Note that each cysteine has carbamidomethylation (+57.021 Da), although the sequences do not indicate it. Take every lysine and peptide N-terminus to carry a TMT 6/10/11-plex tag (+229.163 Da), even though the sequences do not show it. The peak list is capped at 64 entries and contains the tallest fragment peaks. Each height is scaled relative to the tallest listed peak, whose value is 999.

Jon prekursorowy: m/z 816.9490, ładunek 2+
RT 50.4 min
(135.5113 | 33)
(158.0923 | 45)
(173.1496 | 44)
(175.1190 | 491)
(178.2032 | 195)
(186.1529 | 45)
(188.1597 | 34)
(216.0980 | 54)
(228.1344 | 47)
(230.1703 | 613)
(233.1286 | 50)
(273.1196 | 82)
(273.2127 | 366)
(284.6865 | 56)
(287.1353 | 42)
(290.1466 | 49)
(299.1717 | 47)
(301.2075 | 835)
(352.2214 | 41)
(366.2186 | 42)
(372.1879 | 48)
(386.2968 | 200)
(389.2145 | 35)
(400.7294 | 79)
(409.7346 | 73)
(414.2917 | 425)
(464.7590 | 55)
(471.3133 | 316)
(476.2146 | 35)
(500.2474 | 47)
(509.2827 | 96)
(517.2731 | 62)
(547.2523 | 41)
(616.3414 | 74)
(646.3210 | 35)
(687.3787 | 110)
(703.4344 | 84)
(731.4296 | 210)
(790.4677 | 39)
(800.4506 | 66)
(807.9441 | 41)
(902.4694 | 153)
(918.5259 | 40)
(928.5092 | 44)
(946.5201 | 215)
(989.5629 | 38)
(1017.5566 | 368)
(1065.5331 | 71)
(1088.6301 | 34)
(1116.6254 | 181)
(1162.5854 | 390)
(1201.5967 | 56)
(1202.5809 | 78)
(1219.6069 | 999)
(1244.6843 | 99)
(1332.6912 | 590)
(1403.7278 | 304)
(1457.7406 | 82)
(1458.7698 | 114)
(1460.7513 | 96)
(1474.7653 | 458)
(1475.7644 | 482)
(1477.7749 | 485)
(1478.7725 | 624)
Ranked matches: {"AIGPYSQAVQVDR": 0.99}
Mass error: +0.0 ppm
Matched intensity: 70%
Bond coverage: 11 of 12
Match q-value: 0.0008
Source protein: 2-iminobutanoate/2-iminopropanoate deaminase (Rida, P52760)
Protein positions: 17-29
Taxon: Mus musculus
Cleavage: one end was not made by the enzyme
Order taken from the database: S6-Q7
Fragment assignments:
(135.5113 | 33) ?
(158.0923 | 45) y1-NH3
(173.1496 | 44) ?
(175.1190 | 491) y1
(178.2032 | 195) ?
(186.1529 | 45) ?
(188.1597 | 34) ?
(216.0980 | 54) internal SQ
(228.1344 | 47) internal VQ
(230.1703 | 613) tag ion
(233.1286 | 50) ?
(273.1196 | 82) y2-NH3
(273.2127 | 366) a1
(284.6865 | 56) ?
(287.1353 | 42) internal SQA
(290.1466 | 49) y2
(299.1717 | 47) internal QAV
(301.2075 | 835) b1
(352.2214 | 41) ?
(366.2186 | 42) ?
(372.1879 | 48) y3-NH3
(386.2968 | 200) a2
(389.2145 | 35) y3
(400.7294 | 79) ?
(409.7346 | 73) ?
(414.2917 | 425) b2
(464.7590 | 55) ?
(471.3133 | 316) b3
(476.2146 | 35) internal PYSQ
(500.2474 | 47) y4-NH3
(509.2827 | 96) ?
(517.2731 | 62) y4
(547.2523 | 41) internal PYSQA
(616.3414 | 74) y5
(646.3210 | 35) internal PYSQAV
(687.3787 | 110) y6
(703.4344 | 84) a5
(731.4296 | 210) b5
(790.4677 | 39) ?
(800.4506 | 66) b6-H2O
(807.9441 | 41) parent-H2O²⁺
(902.4694 | 153) y8
(918.5259 | 40) a7
(928.5092 | 44) b7-H2O
(946.5201 | 215) b7
(989.5629 | 38) a8
(1017.5566 | 368) b8
(1065.5331 | 71) y9
(1088.6301 | 34) a9
(1116.6254 | 181) b9
(1162.5854 | 390) y10
(1201.5967 | 56) y11-H2O
(1202.5809 | 78) y11-NH3
(1219.6069 | 999) y11
(1244.6843 | 99) b10
(1332.6912 | 590) y12
(1403.7278 | 304) ?
(1457.7406 | 82) ?
(1458.7698 | 114) b12
(1460.7513 | 96) ?
(1474.7653 | 458) ?
(1475.7644 | 482) ?
(1477.7749 | 485) ?
(1478.7725 | 624) ?

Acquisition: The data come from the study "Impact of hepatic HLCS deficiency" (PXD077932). The specimen is from Mus musculus. Experimental condition: run type: fraction series; material: liver; genotype: Hlcs floxed; time: 24 h fasted; tmt mix: eGFP-injected control and iCre-injected Hlcs liver knockout; fraction: 13. Proteins were proteolysed with trypsin. Acquisition: HCD on Orbitrap Fusion Lumos.